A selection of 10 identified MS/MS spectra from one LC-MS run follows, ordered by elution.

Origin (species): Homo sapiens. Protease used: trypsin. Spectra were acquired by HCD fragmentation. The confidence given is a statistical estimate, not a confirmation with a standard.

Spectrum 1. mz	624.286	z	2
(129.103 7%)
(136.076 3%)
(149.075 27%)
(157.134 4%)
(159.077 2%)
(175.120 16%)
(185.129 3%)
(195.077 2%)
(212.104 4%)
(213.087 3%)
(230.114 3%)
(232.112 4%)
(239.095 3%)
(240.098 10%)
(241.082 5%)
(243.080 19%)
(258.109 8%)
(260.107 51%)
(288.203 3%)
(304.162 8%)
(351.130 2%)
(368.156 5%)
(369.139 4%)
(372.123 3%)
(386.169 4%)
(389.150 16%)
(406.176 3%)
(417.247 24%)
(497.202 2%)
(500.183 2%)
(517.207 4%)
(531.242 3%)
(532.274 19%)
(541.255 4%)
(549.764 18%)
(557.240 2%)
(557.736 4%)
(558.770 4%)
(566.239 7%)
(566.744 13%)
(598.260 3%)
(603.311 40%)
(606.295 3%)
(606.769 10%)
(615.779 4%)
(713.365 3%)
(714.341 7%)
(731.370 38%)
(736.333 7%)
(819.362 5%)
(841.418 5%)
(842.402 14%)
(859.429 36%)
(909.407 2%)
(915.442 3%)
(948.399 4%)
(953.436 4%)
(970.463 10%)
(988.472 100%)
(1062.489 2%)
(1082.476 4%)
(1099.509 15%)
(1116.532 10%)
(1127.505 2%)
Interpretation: MQEQQADLQ(+0.98)R [firm]
Mods: deamidation on Q9 | Theoretical neutral mass: 1246.5612 Da | Bonds covered: 9 of 9
Ion assignments: 175.120 (y1); 304.162 (y2); 417.247 (y3); 532.274 (y4); 603.311 (y5); 731.370 (y6); 859.429 (y7); 988.472 (y8); 1116.532 (y9); 558.770 (y9++); 260.107 (b2); 389.150 (b3); 517.207 (b4); 713.365 (y6-H2O); 714.341 (y6-NH3); 841.418 (y7-H2O); 842.402 (y7-NH3); 970.463 (y8-H2O); 1099.509 (y9-NH3); 549.764 (y9-H2O++); 243.080 (b2-NH3); 372.123 (b3-NH3); 500.183 (b4-NH3); 232.112 (a2); 615.779 (precursor-NH3++); 230.114 (internal-QE-CO); 240.098 (internal-QE-H2O); 258.109 (internal-QE); 368.156 (internal-QEQ-H2O); 386.169 (internal-QEQ)

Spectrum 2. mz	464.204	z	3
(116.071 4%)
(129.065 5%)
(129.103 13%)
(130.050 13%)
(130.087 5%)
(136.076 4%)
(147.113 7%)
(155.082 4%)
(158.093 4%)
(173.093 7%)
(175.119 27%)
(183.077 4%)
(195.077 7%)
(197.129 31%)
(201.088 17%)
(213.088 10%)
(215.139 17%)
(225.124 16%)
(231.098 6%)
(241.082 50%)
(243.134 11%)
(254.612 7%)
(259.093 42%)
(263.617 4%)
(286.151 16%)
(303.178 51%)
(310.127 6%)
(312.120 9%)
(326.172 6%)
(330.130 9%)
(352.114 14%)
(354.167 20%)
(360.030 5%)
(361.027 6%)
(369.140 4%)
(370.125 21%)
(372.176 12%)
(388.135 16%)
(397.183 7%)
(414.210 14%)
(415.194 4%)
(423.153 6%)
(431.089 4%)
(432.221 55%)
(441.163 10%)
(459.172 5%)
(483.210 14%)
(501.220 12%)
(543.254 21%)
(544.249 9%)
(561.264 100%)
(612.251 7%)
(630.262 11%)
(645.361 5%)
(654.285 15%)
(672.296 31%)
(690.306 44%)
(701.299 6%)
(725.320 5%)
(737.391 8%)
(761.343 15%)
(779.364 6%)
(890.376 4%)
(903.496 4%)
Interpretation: ELEEEAEEEQR [firm]
Mods: none | Theoretical neutral mass: 1389.5896 Da | Bonds covered: 9 of 10
Ion assignments: 175.119 (y1); 303.178 (y2); 432.221 (y3); 561.264 (y4); 690.306 (y5); 761.343 (y6); 243.134 (b2); 372.176 (b3); 501.220 (b4); 630.262 (b5); 701.299 (b6); 158.093 (y1-NH3); 286.151 (y2-NH3); 414.210 (y3-H2O); 415.194 (y3-NH3); 543.254 (y4-H2O); 672.296 (y5-H2O); 225.124 (b2-H2O); 354.167 (b3-H2O); 483.210 (b4-H2O); 612.251 (b5-H2O); 215.139 (a2); 173.093 (internal-EA-CO); 183.077 (internal-EA-H2O); 201.088 (internal-EA); 231.098 (internal-EE-CO); 241.082 (internal-EE-H2O); 259.093 (internal-EE); 312.120 (internal-EEA-H2O); 330.130 (internal-EEA); 370.125 (internal-EEE-H2O); 388.135 (internal-EEE); 459.172 (internal-EEEA)

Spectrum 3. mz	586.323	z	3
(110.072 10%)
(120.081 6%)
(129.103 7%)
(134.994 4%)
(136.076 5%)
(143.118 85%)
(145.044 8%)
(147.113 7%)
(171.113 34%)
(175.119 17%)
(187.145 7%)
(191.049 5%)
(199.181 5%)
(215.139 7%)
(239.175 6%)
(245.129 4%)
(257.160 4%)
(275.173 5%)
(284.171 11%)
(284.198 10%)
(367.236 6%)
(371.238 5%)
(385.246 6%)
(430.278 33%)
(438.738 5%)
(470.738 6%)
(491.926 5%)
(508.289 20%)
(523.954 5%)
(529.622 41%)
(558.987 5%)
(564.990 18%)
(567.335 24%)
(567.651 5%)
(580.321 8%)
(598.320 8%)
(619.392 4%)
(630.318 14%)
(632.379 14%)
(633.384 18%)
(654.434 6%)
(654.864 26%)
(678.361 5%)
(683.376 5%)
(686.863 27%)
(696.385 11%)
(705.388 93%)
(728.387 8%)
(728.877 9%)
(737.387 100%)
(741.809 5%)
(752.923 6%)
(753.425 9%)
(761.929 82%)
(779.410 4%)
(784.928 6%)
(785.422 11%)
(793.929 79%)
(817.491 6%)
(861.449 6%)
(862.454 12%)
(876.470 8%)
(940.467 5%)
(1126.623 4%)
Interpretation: GLLTIRYPM(+15.99)EHGVVR [firm]
Mods: oxidation on M9 | Theoretical neutral mass: 1755.9454 Da | Bonds covered: 10 of 14
Ion assignments: 175.119 (y1); 430.278 (y4); 567.335 (y5); 284.171 (y5++); 696.385 (y6); 940.467 (y8); 470.738 (y8++); 630.318 (y10++); 686.863 (y11++); 737.387 (y12++); 491.926 (y12+++); 793.929 (y13++); 529.622 (y13+++); 171.113 (b2); 284.198 (b3); 385.246 (b4); 654.434 (b6); 817.491 (b7); 257.160 (y2-NH3); 876.470 (y8-CH4SO); 438.738 (y8-CH4SO++); 598.320 (y10-CH4SO++); 654.864 (y11-CH4SO++); 705.388 (y12-CH4SO++); 728.387 (y12-H2O++); 728.877 (y12-NH3++); 761.929 (y13-CH4SO++); 784.928 (y13-H2O++); 785.422 (y13-NH3++); 367.236 (b4-H2O); 1126.623 (b10-CH4SO); 143.118 (a2); 564.990 (precursor-CH4SO+++); 580.321 (precursor-H2O+++); 187.145 (internal-LT-CO); 215.139 (internal-LT); 371.238 (internal-TIR); 110.072 (imm. H); 136.076 (imm. Y)

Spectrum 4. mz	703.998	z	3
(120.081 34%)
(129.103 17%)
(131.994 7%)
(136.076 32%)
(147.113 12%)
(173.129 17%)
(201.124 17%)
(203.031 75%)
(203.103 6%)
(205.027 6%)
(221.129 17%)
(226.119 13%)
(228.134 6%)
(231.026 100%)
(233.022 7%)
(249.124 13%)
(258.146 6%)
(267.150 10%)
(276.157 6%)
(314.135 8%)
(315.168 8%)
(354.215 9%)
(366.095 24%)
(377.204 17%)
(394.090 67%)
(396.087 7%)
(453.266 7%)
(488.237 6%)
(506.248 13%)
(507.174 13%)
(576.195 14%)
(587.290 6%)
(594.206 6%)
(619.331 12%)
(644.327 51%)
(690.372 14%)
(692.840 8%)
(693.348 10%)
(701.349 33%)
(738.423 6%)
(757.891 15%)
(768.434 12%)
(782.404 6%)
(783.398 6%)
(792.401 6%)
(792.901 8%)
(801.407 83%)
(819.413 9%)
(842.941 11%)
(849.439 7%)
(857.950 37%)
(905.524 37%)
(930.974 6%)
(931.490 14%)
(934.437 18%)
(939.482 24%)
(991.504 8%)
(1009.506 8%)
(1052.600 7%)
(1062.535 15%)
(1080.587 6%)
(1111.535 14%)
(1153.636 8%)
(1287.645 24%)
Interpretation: AC(+57.02)YLSINPQKDEALETEK picked at isotope +1 [good]
Mods: carbamidomethylation on C2 | Theoretical neutral mass: 2108.0096 Da | Bonds covered: 15 of 17
Ion assignments: 147.113 (y1); 276.157 (y2); 377.204 (y3); 506.248 (y4); 619.331 (y5); 690.372 (y6); 819.413 (y7); 934.437 (y8); 1062.535 (y9); 1287.645 (y11); 644.327 (y11++); 701.349 (y12++); 757.891 (y13++); 801.407 (y14++); 857.950 (y15++); 939.482 (y16++); 129.103 (y1-H2O); 258.146 (y2-H2O); 488.237 (y4-H2O); 587.290 (y10-NH3++); 692.840 (y12-NH3++); 792.401 (y14-H2O++); 792.901 (y14-NH3++); 849.439 (y15-NH3++); 930.974 (y16-NH3++); 173.129 (internal-LS-CO); 201.124 (internal-LS); 226.119 (internal-PQ); 228.134 (internal-IN); 315.168 (internal-SIN); 354.215 (internal-PQK); 136.076 (imm. Y); 693.348 (y12-NH3++ isotope)

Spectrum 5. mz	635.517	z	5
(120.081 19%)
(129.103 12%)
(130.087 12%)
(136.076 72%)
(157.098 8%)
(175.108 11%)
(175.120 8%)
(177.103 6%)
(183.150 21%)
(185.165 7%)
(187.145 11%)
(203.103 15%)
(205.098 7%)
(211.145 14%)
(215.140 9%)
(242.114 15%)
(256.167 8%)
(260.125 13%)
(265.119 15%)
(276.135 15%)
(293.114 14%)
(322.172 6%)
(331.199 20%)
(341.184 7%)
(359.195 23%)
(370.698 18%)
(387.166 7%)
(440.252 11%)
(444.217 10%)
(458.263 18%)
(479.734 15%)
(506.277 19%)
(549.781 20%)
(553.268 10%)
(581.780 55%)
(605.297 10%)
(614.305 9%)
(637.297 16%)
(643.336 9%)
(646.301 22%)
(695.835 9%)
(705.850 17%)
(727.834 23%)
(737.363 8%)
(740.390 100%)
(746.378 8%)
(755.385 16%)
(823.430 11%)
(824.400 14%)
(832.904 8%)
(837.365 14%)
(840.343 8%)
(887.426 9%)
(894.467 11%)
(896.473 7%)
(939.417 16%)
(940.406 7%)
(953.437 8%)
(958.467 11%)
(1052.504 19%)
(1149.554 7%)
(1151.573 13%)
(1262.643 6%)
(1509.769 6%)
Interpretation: TTGVVLDSGDGVTHAVPIYEGFAM(+15.99)PHSIMR [firm]
Mods: oxidation on M24 | Theoretical neutral mass: 3172.5322 Da | Bonds covered: 16 of 29
Ion assignments: 175.120 (y1); 506.277 (y4); 643.336 (y5); 322.172 (y5++); 740.390 (y6); 370.698 (y6++); 887.426 (y7); 444.217 (y7++); 958.467 (y8); 479.734 (y8++); 553.268 (y9++); 581.780 (y10++); 646.301 (y11++); 727.834 (y12++); 832.904 (y14++); 203.103 (b2); 260.125 (b3); 359.195 (b4); 458.263 (b5); 705.850 (b15++); 1509.769 (b16); 755.385 (b16++); 823.430 (y7-CH4SO); 894.467 (y8-CH4SO); 549.781 (y10-CH4SO++); 614.305 (y11-CH4SO++); 637.297 (y11-H2O++); 695.835 (y12-CH4SO++); 242.114 (b3-H2O); 341.184 (b4-H2O); 440.252 (b5-H2O); 746.378 (b16-H2O++); 175.108 (a2); 331.199 (a4); 129.103 (internal-GV-CO); 157.098 (internal-GV); 177.103 (internal-GF-CO); 183.150 (internal-PI-CO); 205.098 (internal-GF); 211.145 (internal-PI); 256.167 (internal-GVV); 265.119 (internal-YE-CO); 276.135 (internal-GFA); 293.114 (internal-YE); 120.081 (imm. F); 136.076 (imm. Y)

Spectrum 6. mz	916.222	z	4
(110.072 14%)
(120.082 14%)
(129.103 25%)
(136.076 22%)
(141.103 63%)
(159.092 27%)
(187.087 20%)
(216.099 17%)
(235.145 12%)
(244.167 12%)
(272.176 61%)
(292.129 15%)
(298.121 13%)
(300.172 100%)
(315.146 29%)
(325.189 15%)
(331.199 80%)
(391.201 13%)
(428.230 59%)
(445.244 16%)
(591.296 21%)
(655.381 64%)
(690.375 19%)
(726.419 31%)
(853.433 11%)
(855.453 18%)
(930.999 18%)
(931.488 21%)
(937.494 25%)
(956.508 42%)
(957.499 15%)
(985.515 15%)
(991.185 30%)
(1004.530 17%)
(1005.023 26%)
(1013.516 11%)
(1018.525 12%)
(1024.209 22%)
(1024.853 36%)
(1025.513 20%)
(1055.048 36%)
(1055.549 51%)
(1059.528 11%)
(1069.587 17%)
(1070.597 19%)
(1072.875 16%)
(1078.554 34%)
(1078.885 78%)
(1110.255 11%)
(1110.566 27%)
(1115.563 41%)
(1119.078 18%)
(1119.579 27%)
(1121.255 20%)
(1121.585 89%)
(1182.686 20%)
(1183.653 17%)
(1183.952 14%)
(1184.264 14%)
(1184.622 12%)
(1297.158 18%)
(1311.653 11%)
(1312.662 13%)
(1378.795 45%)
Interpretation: IWQYVYSKDQLQTFSEEHPVLLTEAPLNPSK picked at isotope +1 [good]
Mods: none | Theoretical neutral mass: 3659.8512 Da | Bonds covered: 20 of 30
Ion assignments: 331.199 (y3); 445.244 (y4); 655.381 (y6); 726.419 (y7); 855.453 (y8); 956.508 (y9); 1069.587 (y10); 1182.686 (y11); 1378.795 (y13); 930.999 (y17++); 1004.530 (y18++); 1055.048 (y19++); 1119.078 (y20++); 1297.158 (y23++); 991.185 (y26+++); 1024.209 (y27+++); 1078.554 (y28+++); 1121.255 (y29+++); 300.172 (b2); 428.230 (b3); 591.296 (b4); 690.375 (b5); 853.433 (b6); 1311.653 (b10); 1072.875 (b27+++); 129.103 (y1-H2O); 1110.566 (y20-NH3++); 272.176 (a2); 292.129 (internal-QY); 315.146 (internal-WQ); 325.189 (internal-PLN); 391.201 (internal-QYV); 110.072 (imm. H); 120.082 (imm. F); 136.076 (imm. Y); 159.092 (imm. W); 1005.023 (y18++ isotope); 1055.549 (y19++ isotope); 1070.597 (y10 isotope); 1078.885 (y28+++ isotope); 1119.579 (y20++ isotope); 1121.585 (y29+++ isotope); 1312.662 (b10 isotope)

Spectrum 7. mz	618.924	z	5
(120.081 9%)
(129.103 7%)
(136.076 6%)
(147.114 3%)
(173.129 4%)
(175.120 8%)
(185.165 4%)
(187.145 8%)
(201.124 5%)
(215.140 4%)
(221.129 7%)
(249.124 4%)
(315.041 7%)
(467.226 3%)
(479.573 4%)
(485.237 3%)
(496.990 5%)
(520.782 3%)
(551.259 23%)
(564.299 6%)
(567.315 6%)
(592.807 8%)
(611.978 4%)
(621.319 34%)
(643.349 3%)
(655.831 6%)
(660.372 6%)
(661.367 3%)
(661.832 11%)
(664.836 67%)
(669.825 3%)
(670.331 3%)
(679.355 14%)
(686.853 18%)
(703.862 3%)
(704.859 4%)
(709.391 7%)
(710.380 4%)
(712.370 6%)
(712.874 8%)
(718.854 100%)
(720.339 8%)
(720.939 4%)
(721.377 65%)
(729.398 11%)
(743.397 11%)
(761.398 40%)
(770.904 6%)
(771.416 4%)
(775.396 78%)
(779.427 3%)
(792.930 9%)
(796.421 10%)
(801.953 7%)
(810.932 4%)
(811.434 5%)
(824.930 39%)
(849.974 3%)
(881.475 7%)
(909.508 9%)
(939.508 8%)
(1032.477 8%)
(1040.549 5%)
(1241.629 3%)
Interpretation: SDMDLRRTLFSNIVLSGGSTLFKGFGDR picked at isotope +1 [good]
Mods: none | Theoretical neutral mass: 3088.5764 Da | Bonds covered: 13 of 27
Ion assignments: 175.120 (y1); 551.259 (y5); 679.355 (y6); 939.508 (y8); 1040.549 (y9); 520.782 (y9++); 564.299 (y10++); 592.807 (y11++); 1241.629 (y12); 621.319 (y12++); 664.836 (y13++); 721.377 (y14++); 661.832 (b11++); 718.854 (b12++); 479.573 (b12+++); 775.396 (b13++); 824.930 (b14++); 881.475 (b15++); 655.831 (y13-H2O++); 712.370 (y14-H2O++); 173.129 (internal-LS-CO); 187.145 (internal-TL-CO); 201.124 (internal-LS); 215.140 (internal-TL); 120.081 (imm. F); 712.874 (y14-H2O++ isotope)

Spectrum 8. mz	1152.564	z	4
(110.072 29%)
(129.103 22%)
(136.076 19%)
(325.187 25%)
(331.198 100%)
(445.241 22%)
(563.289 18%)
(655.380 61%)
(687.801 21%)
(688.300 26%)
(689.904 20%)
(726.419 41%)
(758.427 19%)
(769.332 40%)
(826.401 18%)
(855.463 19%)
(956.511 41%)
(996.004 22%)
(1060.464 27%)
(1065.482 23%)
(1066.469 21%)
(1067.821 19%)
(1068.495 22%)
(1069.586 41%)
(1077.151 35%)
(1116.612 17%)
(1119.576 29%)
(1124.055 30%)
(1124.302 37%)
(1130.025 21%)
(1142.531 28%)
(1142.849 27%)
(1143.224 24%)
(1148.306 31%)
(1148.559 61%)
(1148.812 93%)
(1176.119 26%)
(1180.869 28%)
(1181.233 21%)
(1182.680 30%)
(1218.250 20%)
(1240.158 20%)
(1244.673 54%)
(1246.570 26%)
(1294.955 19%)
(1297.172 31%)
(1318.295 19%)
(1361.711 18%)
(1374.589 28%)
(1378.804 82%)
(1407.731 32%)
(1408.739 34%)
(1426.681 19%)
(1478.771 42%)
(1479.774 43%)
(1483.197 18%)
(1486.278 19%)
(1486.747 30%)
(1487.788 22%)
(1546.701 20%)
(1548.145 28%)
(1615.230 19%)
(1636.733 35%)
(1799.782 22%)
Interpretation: DWNDMERIWQYVYSKDQLQTFSEEHPVLLTEAPLNPSK [good]
Mods: none | Theoretical neutral mass: 4606.2115 Da | Bonds covered: 17 of 37
Ion assignments: 331.198 (y3); 445.241 (y4); 655.380 (y6); 726.419 (y7); 855.463 (y8); 956.511 (y9); 1069.586 (y10); 1182.680 (y11); 1378.804 (y13); 689.904 (y13++); 758.427 (y14++); 1297.172 (y23++); 1486.278 (y26++); 1060.464 (b8); 1374.589 (b10); 687.801 (b10++); 769.332 (b11++); 1636.733 (b12); 1799.782 (b13); 1065.482 (b16++); 1546.701 (b24++); 1615.230 (b25++); 1077.151 (b25+++); 1142.531 (b27+++); 1318.295 (b32+++); 129.103 (y1-H2O); 996.004 (y18-NH3++); 1148.306 (precursor-NH3++++); 325.187 (internal-PLN); 110.072 (imm. H); 136.076 (imm. Y); 688.300 (b10++ isotope); 1148.559 (precursor-NH3++++ isotope); 1148.812 (precursor-NH3++++ 2nd isotope)

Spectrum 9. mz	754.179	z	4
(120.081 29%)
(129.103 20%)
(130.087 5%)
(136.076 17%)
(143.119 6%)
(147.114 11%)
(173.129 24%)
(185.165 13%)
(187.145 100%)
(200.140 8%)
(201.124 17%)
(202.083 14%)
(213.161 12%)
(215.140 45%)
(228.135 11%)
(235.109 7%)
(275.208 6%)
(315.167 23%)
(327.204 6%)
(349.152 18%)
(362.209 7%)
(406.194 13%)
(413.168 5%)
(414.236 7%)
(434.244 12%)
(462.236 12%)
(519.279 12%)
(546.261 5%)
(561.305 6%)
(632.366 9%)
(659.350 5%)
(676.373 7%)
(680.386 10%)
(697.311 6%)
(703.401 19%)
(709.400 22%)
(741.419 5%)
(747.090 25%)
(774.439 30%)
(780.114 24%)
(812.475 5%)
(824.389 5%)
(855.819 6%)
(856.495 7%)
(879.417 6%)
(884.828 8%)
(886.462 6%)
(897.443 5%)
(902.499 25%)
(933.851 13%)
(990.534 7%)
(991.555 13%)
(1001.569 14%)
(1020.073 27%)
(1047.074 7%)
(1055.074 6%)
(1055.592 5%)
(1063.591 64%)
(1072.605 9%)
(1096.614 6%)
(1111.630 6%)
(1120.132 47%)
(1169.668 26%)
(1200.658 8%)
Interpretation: TLFSNIVLSGGSTLFKGFGDRLLSEVKK [good]
Mods: none | Theoretical neutral mass: 3012.6648 Da | Bonds covered: 11 of 27
Ion assignments: 147.114 (y1); 275.208 (y2); 812.475 (y14++); 991.555 (y18++); 1020.073 (y19++); 680.386 (y19+++); 1063.591 (y20++); 709.400 (y20+++); 1120.132 (y21++); 747.090 (y21+++); 1169.668 (y22++); 780.114 (y22+++); 855.819 (y24+++); 884.828 (y25+++); 933.851 (y26+++); 215.140 (b2); 362.209 (b3); 676.373 (b6); 129.103 (y1-H2O); 130.087 (y1-NH3); 1055.074 (y20-NH3++); 1111.630 (y21-NH3++); 546.261 (b5-NH3); 659.350 (b6-NH3); 187.145 (a2); 173.129 (internal-LS-CO); 185.165 (internal-IV-CO); 200.140 (internal-NI-CO); 201.124 (internal-LS); 202.083 (internal-SN); 213.161 (internal-IV); 228.135 (internal-NI); 235.109 (internal-FS); 315.167 (internal-SNI); 327.204 (internal-NIV); 349.152 (internal-FSN); 414.236 (internal-SNIV); 462.236 (internal-LFSN); 120.081 (imm. F)

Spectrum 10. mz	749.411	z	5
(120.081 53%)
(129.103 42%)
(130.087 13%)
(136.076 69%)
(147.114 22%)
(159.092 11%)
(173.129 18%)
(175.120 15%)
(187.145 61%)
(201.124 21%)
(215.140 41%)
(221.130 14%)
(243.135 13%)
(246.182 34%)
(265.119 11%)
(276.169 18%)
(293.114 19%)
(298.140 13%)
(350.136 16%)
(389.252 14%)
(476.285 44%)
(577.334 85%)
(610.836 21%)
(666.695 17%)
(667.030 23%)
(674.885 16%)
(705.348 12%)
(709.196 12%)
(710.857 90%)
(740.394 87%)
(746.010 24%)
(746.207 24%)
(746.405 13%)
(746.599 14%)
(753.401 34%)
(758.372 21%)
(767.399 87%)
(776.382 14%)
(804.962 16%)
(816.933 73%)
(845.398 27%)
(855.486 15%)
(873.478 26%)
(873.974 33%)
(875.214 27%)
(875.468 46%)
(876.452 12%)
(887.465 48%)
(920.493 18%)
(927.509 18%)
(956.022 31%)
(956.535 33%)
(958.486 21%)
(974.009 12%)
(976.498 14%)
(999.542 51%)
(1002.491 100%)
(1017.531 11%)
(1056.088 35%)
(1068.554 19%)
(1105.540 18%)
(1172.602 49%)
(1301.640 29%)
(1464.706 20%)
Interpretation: SDMDLRRTLFANIVLSGGSTLFKGFGDRLLSEVK [good]
Mods: none | Theoretical neutral mass: 3741.9876 Da | Bonds covered: 13 of 33
Ion assignments: 147.114 (y1); 246.182 (y2); 610.836 (y11++); 674.885 (y12++); 804.962 (y14++); 855.486 (y15++); 927.509 (y17++); 956.022 (y18++); 999.542 (y19++); 666.695 (y19+++); 1056.088 (y20++); 710.857 (b12++); 767.399 (b13++); 816.933 (b14++); 873.478 (b15++); 974.009 (b18++); 1017.531 (b19++); 129.103 (y1-H2O); 130.087 (y1-NH3); 746.010 (precursor-NH3^5); 120.081 (imm. F); 667.030 (y19+++ isotope); 746.207 (precursor-NH3^5 isotope); 746.405 (precursor-NH3^5 2nd isotope); 746.599 (precursor-NH3^5 3rd isotope); 873.974 (b15++ isotope)